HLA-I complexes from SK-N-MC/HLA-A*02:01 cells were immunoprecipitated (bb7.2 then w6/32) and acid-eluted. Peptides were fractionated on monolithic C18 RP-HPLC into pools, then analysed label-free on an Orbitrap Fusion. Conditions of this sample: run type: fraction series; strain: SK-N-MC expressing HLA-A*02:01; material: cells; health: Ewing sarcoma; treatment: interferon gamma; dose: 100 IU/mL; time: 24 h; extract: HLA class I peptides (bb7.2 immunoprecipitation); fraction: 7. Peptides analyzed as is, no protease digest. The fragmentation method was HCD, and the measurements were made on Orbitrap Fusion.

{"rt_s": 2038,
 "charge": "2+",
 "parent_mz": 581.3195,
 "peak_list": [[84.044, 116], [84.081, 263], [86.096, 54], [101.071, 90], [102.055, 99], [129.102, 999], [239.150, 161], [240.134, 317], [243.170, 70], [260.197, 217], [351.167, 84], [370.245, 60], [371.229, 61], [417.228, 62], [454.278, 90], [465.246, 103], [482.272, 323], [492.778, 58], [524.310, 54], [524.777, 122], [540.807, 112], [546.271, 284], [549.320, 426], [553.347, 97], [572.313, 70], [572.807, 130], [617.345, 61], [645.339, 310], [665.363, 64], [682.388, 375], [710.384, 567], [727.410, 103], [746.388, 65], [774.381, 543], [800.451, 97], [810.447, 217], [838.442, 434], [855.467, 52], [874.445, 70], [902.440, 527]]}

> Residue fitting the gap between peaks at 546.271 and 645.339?
The gap equals 99.068 and corresponds to valine (V), which has a residue mass of 99.068.

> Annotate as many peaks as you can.
b6-CH4SO (710.384), b6 (774.381), b7 (902.440), b7-CH4SO (838.442), parent-CH4SO++ (549.320), b4-CH4SO (482.272), b5 (645.339), b4 (546.271), immonium K-NH3 (84.081), y2 (260.197), parent-NH3++ (572.807), immonium E-H2O (84.044), immonium E (102.055), immonium Q (101.071), parent-H2O++ (572.313), a7 (874.445), y2-NH3 (243.170), a6 (746.388), b3 (417.228), y3-NH3 (371.229), a5 (617.345), y3-H2O (370.245), immonium L/I (86.096)

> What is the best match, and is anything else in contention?
RM[+15.9949]IEVEQKL 99%

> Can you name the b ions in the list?
b3, b4, b5, b6 and b7.

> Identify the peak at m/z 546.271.
m/z: 546.271 | Ion: b4 | Description: the first 4 residues (RMIE), charge 1+

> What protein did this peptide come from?
Ninein (NIN, Q8N4C6), residues 2039 to 2047.

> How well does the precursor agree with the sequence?
By calculation the m/z is 581.3184, which means an error of +1.8 ppm.